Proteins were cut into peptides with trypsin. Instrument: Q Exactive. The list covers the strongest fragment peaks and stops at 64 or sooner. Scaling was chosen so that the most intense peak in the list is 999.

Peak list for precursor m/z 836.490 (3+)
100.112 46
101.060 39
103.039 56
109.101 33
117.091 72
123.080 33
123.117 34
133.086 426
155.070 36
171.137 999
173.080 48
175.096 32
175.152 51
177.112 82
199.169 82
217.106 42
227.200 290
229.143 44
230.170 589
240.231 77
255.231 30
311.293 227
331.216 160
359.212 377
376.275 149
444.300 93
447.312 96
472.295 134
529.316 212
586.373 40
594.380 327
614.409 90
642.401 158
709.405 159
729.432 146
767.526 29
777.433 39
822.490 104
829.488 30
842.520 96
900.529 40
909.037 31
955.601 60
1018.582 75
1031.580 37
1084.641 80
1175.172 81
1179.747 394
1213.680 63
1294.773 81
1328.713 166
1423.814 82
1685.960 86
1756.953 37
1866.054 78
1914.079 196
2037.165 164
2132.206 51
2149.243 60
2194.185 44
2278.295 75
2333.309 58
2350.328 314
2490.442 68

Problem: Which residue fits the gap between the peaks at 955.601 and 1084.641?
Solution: A residue mass of 129.043, that of glutamate (E), matches the observed gap of 129.040.

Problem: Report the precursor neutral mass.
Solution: From (m/z − 1.00728) × 3 we get 2506.448 Da.

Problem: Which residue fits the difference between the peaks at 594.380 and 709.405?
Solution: A gap of 115.025 fits aspartate (D), residue mass 115.027.

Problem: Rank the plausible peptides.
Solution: [TMT6plex]-EIGISLLEEDK[TMT6plex]IDFAK[TMT6plex] (0.99)

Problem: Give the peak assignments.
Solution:
| m/z | ion |
|---|---|
| 376.275 | y1 +K[TMT6plex] |
| 447.312 | y2 +A |
| 594.380 | y3 +F |
| 709.405 | y4 +D |
| 822.490 | y5 +I |
| 1179.747 | y6 +K[TMT6plex] |
| 1294.773 | y7 +D |
| 1423.814 | y8 +E |
| 1866.054 | y12 |
| 1018.582 | y14^2 +GI |
| 2149.243 | y15 +I |
| 359.212 | b1 +[TMT6plex]-E |
| 472.295 | b2 +I |
| 529.316 | b3 +G |
| 642.401 | b4 +I |
| 729.432 | b5 +S |
| 842.520 | b6 +L |
| 955.601 | b7 +L |
| 1084.641 | b8 +E |
| 1213.680 | b9 +E |
| 1328.713 | b10 +D |
| 1685.960 | b11 +K[TMT6plex] |
| 1914.079 | b13 +ID |
| 331.216 | a1 |
| 444.300 | a2 |
| 614.409 | a4 |
| 586.373 | internal DK[TMT6plex]I |
| 230.170 | intact tag |